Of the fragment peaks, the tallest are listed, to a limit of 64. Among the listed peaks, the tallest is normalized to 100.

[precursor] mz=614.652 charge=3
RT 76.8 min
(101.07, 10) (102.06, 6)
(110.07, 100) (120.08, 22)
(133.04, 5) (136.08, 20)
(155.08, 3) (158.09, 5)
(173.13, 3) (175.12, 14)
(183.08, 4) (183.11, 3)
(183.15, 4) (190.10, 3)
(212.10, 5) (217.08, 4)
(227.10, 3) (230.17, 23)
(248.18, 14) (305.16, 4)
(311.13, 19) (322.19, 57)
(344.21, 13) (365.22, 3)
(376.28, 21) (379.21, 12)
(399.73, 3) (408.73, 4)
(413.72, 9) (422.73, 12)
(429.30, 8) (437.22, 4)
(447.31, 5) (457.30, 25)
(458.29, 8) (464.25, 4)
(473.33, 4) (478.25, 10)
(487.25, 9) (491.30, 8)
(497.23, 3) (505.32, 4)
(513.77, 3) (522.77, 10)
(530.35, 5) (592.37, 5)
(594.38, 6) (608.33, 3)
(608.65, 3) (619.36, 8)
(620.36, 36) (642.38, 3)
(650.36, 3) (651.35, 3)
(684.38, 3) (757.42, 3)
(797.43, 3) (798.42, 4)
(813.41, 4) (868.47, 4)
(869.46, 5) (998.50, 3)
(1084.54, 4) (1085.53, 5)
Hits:
#1 [+229.1629]-NLYHSEAFTIN[+0.9840]FR, probability 0.99
Mods: a TMT 6/10/11-plex tag on the N-terminus and deamidation on N11
Formula: C82[13C]4H125N20[15N]O24
Calculated mass: 1840.9311 Da
Precursor neutral mass: 1840.934 Da
Ions assigned:
ion	m/z
immonium H	110.07
y2	322.19
b3	620.36
b2	457.30
cleaved tag	230.17
immonium F	120.08
immonium Y	136.08
y1	175.12
b1	344.21
b4++	379.21
b5++	422.73
b7++	522.77
b6-H2O++	478.25
b6++	487.25
b5-H2O++	413.72
a2	429.30
immonium E	102.06
y9	1085.53
a3	592.37
y7	869.46
y1-NH3	158.09
SE internal	217.08
y6	798.42
y3	437.22
y2-NH3	305.16
b4	757.42
y5	651.35
y8	998.50
precursor-H2O+++	608.65
b7-H2O++	513.77

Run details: Species sampled: Canis lupus familiaris. Conditions of this sample: material: cerebrospinal fluid; multiplexed groups: intervertebral disc herniation and healthy control, with pooled internal standard. Enzymatic digestion was performed using trypsin. Instrument = Q Exactive Plus.